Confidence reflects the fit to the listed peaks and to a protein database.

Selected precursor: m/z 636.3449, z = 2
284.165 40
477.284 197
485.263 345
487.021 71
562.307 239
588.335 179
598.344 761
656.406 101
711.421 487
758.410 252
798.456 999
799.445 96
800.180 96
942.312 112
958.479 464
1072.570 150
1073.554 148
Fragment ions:
598.344 → y4
711.421 → y5 +L
798.456 → y6 +S
958.479 → y7 +C[+57.0215]
Best candidate: SLLC[+57.0215]SLIYFR
Match probability: 90%
Runners-up: nothing close
Monoisotopic mass: 1270.6744 Da
Precursor error: +0.7 ppm
Share of listed intensity explained: 57%
Backbone bonds with an ion: 4 of 9
Protein: Serine/threonine-protein kinase 31 (Stk31, Q99MW1)
Residues: 950-959
Measured neutral mass: 1270.675 Da
Residues the ladder does not order: S1-L3, I7-R10

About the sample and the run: Source organism: Mus musculus. Experimental condition: method: nanoLC-MS/MS, timsTOF Pro. The peptides come from proteins digested with trypsin.